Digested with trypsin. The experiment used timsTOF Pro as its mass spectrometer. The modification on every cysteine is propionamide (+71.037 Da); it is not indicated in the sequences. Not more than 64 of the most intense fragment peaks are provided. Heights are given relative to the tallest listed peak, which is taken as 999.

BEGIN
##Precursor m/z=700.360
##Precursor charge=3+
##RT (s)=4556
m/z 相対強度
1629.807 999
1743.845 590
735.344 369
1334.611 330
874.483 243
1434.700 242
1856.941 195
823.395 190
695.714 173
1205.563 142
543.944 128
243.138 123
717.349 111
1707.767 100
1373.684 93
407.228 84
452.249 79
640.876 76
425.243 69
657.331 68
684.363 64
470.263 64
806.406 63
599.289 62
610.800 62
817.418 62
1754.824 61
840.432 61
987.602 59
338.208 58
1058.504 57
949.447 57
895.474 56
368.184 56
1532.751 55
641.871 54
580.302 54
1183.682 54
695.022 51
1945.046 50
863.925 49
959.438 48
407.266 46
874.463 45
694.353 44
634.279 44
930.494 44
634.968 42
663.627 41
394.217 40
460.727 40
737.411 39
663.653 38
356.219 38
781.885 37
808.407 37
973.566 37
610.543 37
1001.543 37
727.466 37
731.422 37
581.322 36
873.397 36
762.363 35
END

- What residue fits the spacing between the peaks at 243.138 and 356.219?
  The gap amounts to 113.081; the matching residue is leucine or isoleucine (L/I) at residue mass 113.084.

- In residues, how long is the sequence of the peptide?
  Residues: 18.

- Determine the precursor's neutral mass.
  2098.058 Da, i.e. (m/z − 1.00728) × 3.

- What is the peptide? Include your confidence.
  ELLNPVVEFVSHPSTTCR (prob. 99%)

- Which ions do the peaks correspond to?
  y14 at 1629.81 | y15 at 1743.85 | y6 at 735.34 | y11 at 1334.61 | y16 at 1856.94 | y10 at 1205.56 | b2 at 243.14 | y12++ at 717.35 | b4-H2O at 452.25 | int. PVVE at 425.24 | b4 at 470.26 | y14-H2O++ at 806.41 | b3-H2O at 338.21 | y9 at 1058.50 | y13 at 1532.75 | y15-NH3++ at 863.93 | y8 at 959.44 | p-H2O+++ at 694.35 | b3 at 356.22

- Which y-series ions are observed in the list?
  y6, y8, y9, y10, y11, y12, y13, y14, y15 and y16.